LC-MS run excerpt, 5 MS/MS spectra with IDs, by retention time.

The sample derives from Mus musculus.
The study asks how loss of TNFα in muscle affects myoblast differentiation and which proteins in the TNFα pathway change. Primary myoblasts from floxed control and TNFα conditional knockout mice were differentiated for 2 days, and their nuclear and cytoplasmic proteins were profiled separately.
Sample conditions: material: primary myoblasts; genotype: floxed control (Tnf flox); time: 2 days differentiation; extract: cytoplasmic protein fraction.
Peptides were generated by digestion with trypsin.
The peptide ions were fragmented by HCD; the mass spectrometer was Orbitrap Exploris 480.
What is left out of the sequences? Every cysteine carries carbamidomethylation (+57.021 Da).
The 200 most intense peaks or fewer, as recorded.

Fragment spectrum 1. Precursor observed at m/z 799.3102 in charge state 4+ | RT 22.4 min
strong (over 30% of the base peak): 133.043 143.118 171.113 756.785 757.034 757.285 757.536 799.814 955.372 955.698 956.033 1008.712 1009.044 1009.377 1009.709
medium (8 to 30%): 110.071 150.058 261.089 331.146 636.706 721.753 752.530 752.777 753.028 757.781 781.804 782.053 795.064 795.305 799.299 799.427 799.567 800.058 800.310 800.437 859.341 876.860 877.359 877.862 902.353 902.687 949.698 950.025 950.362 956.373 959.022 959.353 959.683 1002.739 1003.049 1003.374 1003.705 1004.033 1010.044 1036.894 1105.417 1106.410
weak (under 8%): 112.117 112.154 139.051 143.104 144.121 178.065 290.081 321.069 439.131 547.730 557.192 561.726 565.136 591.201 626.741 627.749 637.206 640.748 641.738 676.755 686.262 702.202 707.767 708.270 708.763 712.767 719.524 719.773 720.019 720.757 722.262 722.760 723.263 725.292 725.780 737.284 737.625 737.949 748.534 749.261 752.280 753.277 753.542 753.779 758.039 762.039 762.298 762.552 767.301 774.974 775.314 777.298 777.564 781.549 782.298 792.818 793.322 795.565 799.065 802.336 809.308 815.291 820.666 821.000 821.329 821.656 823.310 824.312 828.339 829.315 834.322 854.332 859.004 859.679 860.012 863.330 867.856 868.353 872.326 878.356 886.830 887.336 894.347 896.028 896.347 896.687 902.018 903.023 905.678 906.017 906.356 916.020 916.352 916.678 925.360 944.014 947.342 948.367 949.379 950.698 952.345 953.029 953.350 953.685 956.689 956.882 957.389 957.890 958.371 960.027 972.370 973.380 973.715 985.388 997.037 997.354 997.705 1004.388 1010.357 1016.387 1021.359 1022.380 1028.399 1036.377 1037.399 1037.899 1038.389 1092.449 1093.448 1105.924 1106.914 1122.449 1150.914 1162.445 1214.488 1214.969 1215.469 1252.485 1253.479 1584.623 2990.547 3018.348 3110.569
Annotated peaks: 150.058 y1+ +M, 439.131 y3+ +CE, 725.292 y6+ +KGT, 854.332 y7+ +E, 955.372 y8+ +T, 1092.449 y9+ +H, 1252.485 y10+ +C, 626.741 y10++, 1584.623 y13+ +GFQ, 792.818 y13++, 828.339 y14++ +A, 876.860 y15++ +P, 1036.894 y17++ +CC, 1105.417 y18++ +H, 737.284 y18+++, 774.974 y19+++ +I, 820.666 y20+++ +H, 859.004 y21+++ +D, 902.018 y22+++ +E, 1008.712 y24+++ +CC, 756.785 y24++++, 781.549 y25++++ +V, 171.113 b2+ +AV, 331.146 b3+ +C, 985.388 b8+, 1122.449 b9+ +H, 561.726 b9++, 641.738 b10++ +C, 721.753 b11++ +C, 834.322 b14++ +PAG, 261.089 y2-H2O+, 867.856 y15-H2O++, 868.353 y15-NH3++, 948.367 y16-NH3++, 1162.445 b19-NH3++, 143.118 a2+, 957.389 a8+, 795.064 precursor-NH3++++, 290.081 internal CE, 321.069 internal CC, 565.136 internal CCED, 110.071 H immonium, 133.043 C(cam) immonium, 144.121 a2+ isotope, 737.625 y18+++ isotope, 757.034 y24++++ isotope, 757.285 y24++++ 2nd isotope, 757.536 y24++++ 3rd isotope, 775.314 y19+++ isotope, 781.804 y25++++ isotope, 782.053 y25++++ 2nd isotope, 782.298 y25++++ 3rd isotope, 793.322 y13++ isotope, 821.000 y20+++ isotope, 821.329 y20+++ 2nd isotope, 821.656 y20+++ 3rd isotope, 859.341 y21+++ isotope, 859.679 y21+++ 2nd isotope, 860.012 y21+++ 3rd isotope, 877.359 y15++ isotope, 877.862 y15++ 2nd isotope, 878.356 y15++ 3rd isotope, 902.353 y22+++ isotope, 902.687 y22+++ 2nd isotope, 903.023 y22+++ 3rd isotope, 956.373 y8+ isotope, 1009.044 y24+++ isotope, 1009.377 y24+++ 2nd isotope, 1009.709 y24+++ 3rd isotope, 1037.399 y17++ isotope, 1037.899 y17++ 2nd isotope, 1093.448 y9+ isotope, 1105.924 y18++ isotope, 1253.479 y10+ isotope
Candidate: AVCCEDHIHCCPAGFQCHTEKGTCEM
ID confidence: 0.99
Intensity explained: 55% | Protein match: Progranulin (Grn, P28798)

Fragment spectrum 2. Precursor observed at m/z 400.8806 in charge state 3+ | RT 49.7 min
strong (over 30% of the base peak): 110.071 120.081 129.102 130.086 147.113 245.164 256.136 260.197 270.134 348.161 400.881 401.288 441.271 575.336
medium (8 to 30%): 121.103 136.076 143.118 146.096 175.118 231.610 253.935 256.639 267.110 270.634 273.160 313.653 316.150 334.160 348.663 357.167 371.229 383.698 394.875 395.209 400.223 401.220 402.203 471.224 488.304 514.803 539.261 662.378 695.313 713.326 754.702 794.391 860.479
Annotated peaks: 147.113 y1+ +K, 260.197 y2+ +L, 488.304 y4+ +VE, 575.336 y5+ +S, 662.378 y6+ +S, 273.160 b2+ +[Delta:H(2)C(2)]-VF, 539.261 b4+ +EH, 270.134 b4++, 313.653 b5++ +S, 713.326 b6+ +S, 357.167 b6++, 471.224 b8++ +VE, 129.102 y1-H2O+, 130.086 y1-NH3+, 371.229 y3-H2O+, 695.313 b6-H2O+, 348.161 b6-H2O++, 794.391 b7-H2O+, 245.164 a2+, 394.875 precursor-H2O+++, 400.881 precursor+++, 267.110 internal EH, 316.150 internal SVE, 110.071 H immonium, 120.081 F immonium, 270.634 b4++ isotope, 348.663 b6-H2O++ isotope, 395.209 precursor-H2O+++ isotope, 401.220 precursor+++ isotope
Candidate: [Delta:H(2)C(2)]-VFEHSSVELK
ID confidence: 0.90
Intensity explained: 70% | Protein match: S-formylglutathione hydrolase (Esd, Q9R0P3)

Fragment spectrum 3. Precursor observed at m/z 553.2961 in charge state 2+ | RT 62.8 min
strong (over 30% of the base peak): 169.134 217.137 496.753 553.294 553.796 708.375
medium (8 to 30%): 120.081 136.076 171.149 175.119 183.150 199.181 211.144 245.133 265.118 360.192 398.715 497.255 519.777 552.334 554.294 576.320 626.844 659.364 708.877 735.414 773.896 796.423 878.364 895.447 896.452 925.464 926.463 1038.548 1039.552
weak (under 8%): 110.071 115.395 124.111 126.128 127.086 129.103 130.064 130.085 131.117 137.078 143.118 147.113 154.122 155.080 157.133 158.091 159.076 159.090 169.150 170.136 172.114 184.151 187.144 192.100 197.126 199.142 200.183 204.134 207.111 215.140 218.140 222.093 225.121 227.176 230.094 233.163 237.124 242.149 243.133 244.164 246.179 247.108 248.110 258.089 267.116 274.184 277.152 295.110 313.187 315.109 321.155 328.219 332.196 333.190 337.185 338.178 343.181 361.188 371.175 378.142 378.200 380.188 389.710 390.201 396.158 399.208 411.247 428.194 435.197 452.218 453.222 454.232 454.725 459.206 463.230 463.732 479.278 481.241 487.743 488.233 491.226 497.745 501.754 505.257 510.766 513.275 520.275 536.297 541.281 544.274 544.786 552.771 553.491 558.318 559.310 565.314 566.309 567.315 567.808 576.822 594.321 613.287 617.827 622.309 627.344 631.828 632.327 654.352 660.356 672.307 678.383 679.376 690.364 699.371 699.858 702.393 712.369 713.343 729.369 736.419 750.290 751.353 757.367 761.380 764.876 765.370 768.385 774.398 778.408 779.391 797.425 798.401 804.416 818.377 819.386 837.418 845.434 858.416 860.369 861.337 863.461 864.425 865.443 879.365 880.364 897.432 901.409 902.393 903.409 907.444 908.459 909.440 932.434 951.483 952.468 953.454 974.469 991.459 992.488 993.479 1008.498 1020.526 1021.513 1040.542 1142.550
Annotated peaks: 175.119 y1+ +R, 565.314 y4+ +DKF, 735.414 y6+ +GI, 895.447 y7+ +C, 496.753 y8++ +P, 211.144 b2+ +LP, 371.175 b3+ +C, 428.194 b4+ +G, 541.281 b5+ +I, 158.091 y1-NH3+, 487.743 y8-H2O++, 183.150 a2+, 343.181 a3+, 544.786 precursor-NH3++, 553.294 precursor++, 120.081 F immonium, 184.151 a2+ isotope, 497.255 y8++ isotope, 553.796 precursor++ isotope, 554.294 precursor++ 2nd isotope, 736.419 y6+ isotope, 896.452 y7+ isotope
Candidate: LPCGIDKFR
ID confidence: 0.99
Intensity explained: 30% | Protein match: Amyloid-beta precursor protein (App, P12023)

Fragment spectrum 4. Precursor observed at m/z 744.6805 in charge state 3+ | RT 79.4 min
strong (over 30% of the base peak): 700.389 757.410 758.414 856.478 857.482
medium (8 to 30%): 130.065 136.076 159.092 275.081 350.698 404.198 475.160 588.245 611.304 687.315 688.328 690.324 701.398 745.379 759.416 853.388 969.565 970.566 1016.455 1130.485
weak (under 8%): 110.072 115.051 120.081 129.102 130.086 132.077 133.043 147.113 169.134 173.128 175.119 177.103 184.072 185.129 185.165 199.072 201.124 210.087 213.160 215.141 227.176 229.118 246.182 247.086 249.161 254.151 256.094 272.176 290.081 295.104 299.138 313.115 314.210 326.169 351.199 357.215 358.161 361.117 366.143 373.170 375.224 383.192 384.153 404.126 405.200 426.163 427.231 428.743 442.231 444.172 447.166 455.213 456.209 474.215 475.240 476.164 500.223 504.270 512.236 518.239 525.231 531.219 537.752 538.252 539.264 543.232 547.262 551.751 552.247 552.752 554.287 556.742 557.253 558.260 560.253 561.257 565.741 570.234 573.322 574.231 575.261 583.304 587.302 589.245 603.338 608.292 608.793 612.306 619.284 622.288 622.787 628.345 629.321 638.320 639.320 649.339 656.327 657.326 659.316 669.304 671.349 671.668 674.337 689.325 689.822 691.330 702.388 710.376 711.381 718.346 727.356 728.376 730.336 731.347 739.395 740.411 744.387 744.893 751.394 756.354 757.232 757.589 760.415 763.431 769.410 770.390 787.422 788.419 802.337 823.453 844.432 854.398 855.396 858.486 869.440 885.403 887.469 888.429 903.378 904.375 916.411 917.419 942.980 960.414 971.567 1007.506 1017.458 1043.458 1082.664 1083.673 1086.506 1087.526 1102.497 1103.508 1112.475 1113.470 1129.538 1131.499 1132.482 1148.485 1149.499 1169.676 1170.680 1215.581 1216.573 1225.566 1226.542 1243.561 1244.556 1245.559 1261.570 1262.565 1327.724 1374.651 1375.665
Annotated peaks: 147.113 y1+ +K, 404.198 y3+ +PC, 518.239 y4+ +N, 619.284 y5+ +T, 690.324 y6+ +A, 853.388 y7+ +Y, 1016.455 y8+ +Y, 1129.538 y9+ +L, 730.336 b6+, 916.411 b7+ +W, 1102.497 b8+ +W, 551.751 b8++, 1215.581 b9+ +L, 608.292 b9++, 129.102 y1-H2O+, 130.086 y1-NH3+, 1043.458 y16-NH3++, 543.232 b8-NH3++, 110.072 H immonium, 120.081 F immonium, 133.043 C(cam) immonium, 136.076 Y immonium, 159.092 W immonium, 405.200 y3+ isotope, 608.793 b9++ isotope, 691.330 y6+ isotope, 854.398 y7+ isotope, 855.396 y7+ 2nd isotope, 917.419 b7+ isotope, 1017.458 y8+ isotope, 1103.508 b8+ isotope
Candidate: KDAHMFWWLYYATNPCK selected as M+1
ID confidence: 0.99
Intensity explained: 16% | Protein match: Retinoid-inducible serine carboxypeptidase (Scpep1, Q920A5)

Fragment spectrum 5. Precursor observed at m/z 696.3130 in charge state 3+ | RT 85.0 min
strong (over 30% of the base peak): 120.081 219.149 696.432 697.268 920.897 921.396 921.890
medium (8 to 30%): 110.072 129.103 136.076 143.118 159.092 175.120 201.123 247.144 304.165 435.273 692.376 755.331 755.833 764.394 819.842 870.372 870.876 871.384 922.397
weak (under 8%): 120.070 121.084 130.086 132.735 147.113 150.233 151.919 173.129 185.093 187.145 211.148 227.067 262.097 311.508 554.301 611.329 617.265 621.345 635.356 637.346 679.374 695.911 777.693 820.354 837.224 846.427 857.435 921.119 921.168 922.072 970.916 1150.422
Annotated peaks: 175.120 y1+ +R, 435.273 y3+ +FI, 621.345 y5+ +AD, 692.376 y6+ +A, 617.265 y10++, 755.331 y12++ +FE, 819.842 y13++ +E, 870.372 y14++ +T, 920.897 y15++ +T, 247.144 b2+ +FV, 219.149 a2+, 173.129 internal VT-CO, 201.123 internal VT, 120.081 F immonium, 121.084 F immonium isotope, 755.833 y12++ isotope, 870.876 y14++ isotope, 871.384 y14++ 2nd isotope, 921.396 y15++ isotope, 921.890 y15++ 2nd isotope, 922.397 y15++ 3rd isotope
Candidate: FVTTEFEPCFDAADFIR with a sodium ion in place of a proton (+21.982 Da); the site is not settled
ID confidence: 0.90
Protein match: Glycine amidinotransferase, mitochondrial (Gatm, Q9D964)